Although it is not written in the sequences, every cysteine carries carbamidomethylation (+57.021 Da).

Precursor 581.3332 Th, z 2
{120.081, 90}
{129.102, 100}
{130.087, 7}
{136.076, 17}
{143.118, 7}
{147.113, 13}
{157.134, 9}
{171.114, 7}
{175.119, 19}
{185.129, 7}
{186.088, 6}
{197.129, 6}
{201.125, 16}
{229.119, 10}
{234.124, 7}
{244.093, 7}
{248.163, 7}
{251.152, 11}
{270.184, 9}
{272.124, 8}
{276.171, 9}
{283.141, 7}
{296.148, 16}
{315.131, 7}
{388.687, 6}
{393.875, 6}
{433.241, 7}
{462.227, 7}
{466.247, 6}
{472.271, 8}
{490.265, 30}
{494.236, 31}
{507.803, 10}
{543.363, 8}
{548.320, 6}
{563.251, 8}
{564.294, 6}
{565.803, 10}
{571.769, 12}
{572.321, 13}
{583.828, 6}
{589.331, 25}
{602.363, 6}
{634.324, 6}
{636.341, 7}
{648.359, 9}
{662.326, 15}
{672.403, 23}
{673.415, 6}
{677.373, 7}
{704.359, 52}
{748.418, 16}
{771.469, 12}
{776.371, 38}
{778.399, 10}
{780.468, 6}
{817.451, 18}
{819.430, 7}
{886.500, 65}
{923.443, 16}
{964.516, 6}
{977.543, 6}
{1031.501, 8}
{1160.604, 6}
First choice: FKDVEALIAR 99%
PTMs: none
Mass error: -3.0 ppm
Bonds covered: 6 of 9
Assignments: Imm-F at 120.081, y1 at 175.119, b2 at 276.171, b4 at 490.265, y9 2+ at 507.803, y5 at 543.363, y6 at 672.403, y7 at 771.469, y8 at 886.500

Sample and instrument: Digestion of the proteins employed trypsin. Acquisition: HCD on LTQ Orbitrap Elite.